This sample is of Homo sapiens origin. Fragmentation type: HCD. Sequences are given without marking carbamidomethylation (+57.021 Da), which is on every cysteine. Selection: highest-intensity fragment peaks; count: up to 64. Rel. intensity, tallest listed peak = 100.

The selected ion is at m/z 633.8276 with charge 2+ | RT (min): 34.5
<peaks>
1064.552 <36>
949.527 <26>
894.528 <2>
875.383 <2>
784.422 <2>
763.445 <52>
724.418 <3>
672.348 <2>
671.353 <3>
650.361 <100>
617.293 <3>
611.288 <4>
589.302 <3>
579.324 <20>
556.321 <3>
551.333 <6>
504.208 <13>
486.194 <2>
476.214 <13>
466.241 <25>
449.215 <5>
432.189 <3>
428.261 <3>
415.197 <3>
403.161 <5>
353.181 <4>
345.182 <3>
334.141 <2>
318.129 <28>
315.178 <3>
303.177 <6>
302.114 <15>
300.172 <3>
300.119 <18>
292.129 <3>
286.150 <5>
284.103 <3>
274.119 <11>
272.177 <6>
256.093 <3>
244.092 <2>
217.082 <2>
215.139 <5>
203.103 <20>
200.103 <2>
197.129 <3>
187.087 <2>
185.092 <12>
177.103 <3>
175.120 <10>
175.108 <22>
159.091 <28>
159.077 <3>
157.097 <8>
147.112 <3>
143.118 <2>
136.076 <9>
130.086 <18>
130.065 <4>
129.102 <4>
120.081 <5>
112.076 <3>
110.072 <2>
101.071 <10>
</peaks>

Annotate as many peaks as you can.
m/z 650.36: y5
m/z 763.45: y6
m/z 1064.55: y8
m/z 318.13: b3
m/z 159.09: W immonium
m/z 949.53: y7
m/z 466.24: y3
m/z 175.11: a2
m/z 579.32: y4
m/z 203.10: b2
m/z 300.12: b3-H2O
m/z 302.11: int. DW
m/z 476.21: a4
m/z 504.21: b4
m/z 185.09: b2-H2O
m/z 274.12: int. DW-CO
m/z 175.12: y1
m/z 101.07: Q immonium
m/z 136.08: Y immonium
m/z 303.18: y2
m/z 272.18: int. WI-CO
m/z 449.22: y3-NH3
m/z 286.15: y2-NH3
m/z 403.16: int. TDW
m/z 415.20: int. DWI
m/z 292.13: int. YQ
m/z 617.29: b5
m/z 300.17: int. WI
m/z 589.30: a5
m/z 486.19: b4-H2O
m/z 217.08: int. TD

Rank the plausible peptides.
TTDWIAIYQR
Estimated confidence: 0.99

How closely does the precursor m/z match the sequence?
That is an error of +0.2 ppm, since the calculated m/z is 633.8275.

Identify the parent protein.
cAMP-dependent protein kinase catalytic subunit alpha (PRKACA, P17612), residues 300 to 309 (shared; other genes: 1).

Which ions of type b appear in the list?
b2, b3, b4 and b5.

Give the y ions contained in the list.
y1, y2, y3, y4, y5, y6, y7 and y8.